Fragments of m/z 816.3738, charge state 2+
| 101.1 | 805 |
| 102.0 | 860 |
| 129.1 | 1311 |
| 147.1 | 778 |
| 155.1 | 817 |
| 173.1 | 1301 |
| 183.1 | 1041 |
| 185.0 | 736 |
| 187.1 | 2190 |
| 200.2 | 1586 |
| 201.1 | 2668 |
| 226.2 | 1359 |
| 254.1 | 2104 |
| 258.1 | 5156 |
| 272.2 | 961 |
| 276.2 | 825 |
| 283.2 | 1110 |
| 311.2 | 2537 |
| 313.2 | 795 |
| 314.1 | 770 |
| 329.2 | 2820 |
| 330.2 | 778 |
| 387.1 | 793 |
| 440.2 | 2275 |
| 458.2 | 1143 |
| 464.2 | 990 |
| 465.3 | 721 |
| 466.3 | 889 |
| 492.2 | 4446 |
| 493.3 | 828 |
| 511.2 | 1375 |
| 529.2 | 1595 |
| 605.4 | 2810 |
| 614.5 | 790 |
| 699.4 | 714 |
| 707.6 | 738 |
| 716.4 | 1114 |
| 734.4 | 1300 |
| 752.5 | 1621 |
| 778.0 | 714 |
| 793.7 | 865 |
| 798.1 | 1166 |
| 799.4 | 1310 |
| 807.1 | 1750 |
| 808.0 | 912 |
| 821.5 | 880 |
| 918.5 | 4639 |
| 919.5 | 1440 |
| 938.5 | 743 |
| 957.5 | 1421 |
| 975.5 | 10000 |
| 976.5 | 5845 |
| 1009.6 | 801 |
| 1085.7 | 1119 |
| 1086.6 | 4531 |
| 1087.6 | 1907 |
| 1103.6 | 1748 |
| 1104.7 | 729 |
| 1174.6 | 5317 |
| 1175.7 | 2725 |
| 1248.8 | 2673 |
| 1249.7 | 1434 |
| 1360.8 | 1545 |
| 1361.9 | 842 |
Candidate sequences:
- EAAGEAQGPSELSEEK	99%
PTMs: none | Chemical formula: C66H106N18O30 | Calculated mass: 1630.7322 Da | Precursor error: +0.5 ppm | Matched intensity: 74% | Bonds covered: 13 of 15 | Neutral mass: 1630.733 Da
What each peak is:
y1+	147.1
y2+	276.2
y4+	492.2
y5+	605.4
y6+	734.4
y7+	821.5
y8+	918.5
y9+	975.5
y10+	1103.6
y11+	1174.6
y13+	1360.8
b2+	201.1
b3+	272.2
b4+	329.2
b5+	458.2
b6+	529.2
y1-H2O+	129.1
y2-H2O+	258.1
y3-H2O+	387.1
y9-H2O+	957.5
y10-NH3+	1086.6
y14-H2O++	707.6
b2-H2O+	183.1
b3-H2O+	254.1
b4-H2O+	311.2
b5-H2O+	440.2
b6-H2O+	511.2
a1+	102.0
a2+	173.1
y6-H2O+ or y14++	716.4
y4+ isotope	493.3
y8+ isotope	919.5
y9+ isotope	976.5
y10-NH3+ isotope	1087.6
y10+ isotope	1104.7
y11+ isotope	1175.7
y13+ isotope	1361.9

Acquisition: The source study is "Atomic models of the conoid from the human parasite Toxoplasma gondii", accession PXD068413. Source organism: Toxoplasma gondii. Protein cleavage by trypsin. Measured on Orbitrap Eclipse. Fragment masses are of low resolution, good to about 0.5 m/z.